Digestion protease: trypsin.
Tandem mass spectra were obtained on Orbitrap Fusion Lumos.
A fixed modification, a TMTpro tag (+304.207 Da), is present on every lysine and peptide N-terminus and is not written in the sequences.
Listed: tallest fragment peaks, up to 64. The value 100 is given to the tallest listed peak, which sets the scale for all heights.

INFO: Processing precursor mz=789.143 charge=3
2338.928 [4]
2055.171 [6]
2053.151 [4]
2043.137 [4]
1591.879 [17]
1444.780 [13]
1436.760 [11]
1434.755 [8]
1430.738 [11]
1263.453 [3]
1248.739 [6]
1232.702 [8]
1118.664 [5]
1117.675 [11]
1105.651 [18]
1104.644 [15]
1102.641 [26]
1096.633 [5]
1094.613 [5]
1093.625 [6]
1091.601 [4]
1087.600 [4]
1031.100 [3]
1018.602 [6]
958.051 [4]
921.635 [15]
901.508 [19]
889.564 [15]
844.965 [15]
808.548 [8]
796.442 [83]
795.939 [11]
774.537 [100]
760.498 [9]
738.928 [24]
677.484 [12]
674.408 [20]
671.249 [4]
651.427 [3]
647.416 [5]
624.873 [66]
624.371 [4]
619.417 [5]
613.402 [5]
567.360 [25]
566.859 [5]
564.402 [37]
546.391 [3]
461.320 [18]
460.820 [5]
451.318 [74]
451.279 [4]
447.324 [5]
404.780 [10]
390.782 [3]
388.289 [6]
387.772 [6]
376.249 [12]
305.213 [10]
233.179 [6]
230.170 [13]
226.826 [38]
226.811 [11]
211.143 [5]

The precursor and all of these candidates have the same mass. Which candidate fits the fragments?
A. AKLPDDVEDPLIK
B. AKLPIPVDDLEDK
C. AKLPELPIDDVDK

A; AKLPDDVEDPLIK. Matched b and y ions stand at 25 for A, 8 for B and 8 for C.

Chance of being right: 99%
Marked peaks: 451.318: y1 | 564.402: y2 | 677.484: y3 | 774.537: y4 | 387.772: y4(2+) | 889.564: y5 | 1018.602: y6 | 1117.675: y7 | 1232.702: y8 | 1444.780: y10 | 376.249: b1 | 808.548: b2 | 404.780: b2(2+) | 921.635: b3 | 461.320: b3(2+) | 567.360: b5(2+) | 1248.739: b6 | 624.873: b6(2+) | 674.408: b7(2+) | 738.928: b8(2+) | 1591.879: b9 | 796.442: b9(2+) | 844.965: b10(2+) | 901.508: b11(2+) | 958.051: b12(2+) | 546.391: y2-18 | 211.143: internal LP | 671.249: internal PDDVED | 305.213: tag ion